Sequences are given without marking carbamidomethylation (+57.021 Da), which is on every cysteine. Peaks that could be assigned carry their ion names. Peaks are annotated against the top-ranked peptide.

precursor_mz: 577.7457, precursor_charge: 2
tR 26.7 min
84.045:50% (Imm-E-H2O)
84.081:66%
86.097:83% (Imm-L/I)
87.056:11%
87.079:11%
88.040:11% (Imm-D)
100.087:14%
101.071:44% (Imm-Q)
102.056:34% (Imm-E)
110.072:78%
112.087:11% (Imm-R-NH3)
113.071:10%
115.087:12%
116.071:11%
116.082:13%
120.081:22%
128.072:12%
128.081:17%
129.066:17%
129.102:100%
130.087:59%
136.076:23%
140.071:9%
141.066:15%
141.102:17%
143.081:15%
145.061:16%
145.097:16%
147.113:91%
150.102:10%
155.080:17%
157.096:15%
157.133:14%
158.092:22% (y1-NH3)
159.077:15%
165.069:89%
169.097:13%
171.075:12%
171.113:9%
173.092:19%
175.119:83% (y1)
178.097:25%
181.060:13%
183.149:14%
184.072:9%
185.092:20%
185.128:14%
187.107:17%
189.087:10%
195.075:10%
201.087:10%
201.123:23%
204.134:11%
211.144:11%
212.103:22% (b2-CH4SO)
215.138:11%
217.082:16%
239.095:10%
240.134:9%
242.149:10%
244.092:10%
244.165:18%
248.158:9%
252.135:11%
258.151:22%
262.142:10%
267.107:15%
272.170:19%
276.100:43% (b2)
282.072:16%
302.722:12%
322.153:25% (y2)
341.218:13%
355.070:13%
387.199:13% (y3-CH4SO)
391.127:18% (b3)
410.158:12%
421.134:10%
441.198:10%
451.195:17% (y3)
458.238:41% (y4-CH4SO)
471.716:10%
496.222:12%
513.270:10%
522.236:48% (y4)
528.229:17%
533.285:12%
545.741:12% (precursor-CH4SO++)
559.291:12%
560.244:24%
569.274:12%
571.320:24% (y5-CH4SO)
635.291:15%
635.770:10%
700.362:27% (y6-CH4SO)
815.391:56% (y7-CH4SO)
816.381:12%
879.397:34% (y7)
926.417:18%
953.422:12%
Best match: M[+15.9949]QDELAEM[+15.9949]R [very high]
Modifications: oxidation on M1 and oxidation on M8
Formula: C44H75N13O19S2
Calculated mass: 1153.4744 Da
Bonds covered: 6 of 8
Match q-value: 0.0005
Protein match: Intermediate filament protein ifa-1 (ifa-1, P90901)
Residues: 147-155
Taxon: Caenorhabditis elegans
Stretches of unproven order: M1-Q2, E4-L5

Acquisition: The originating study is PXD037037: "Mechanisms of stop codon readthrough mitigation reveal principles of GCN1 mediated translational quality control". The study's record names Caenorhabditis elegans and Homo sapiens. Digested with trypsin. The fragmentation method was HCD, and the measurements were made on Q Exactive HF.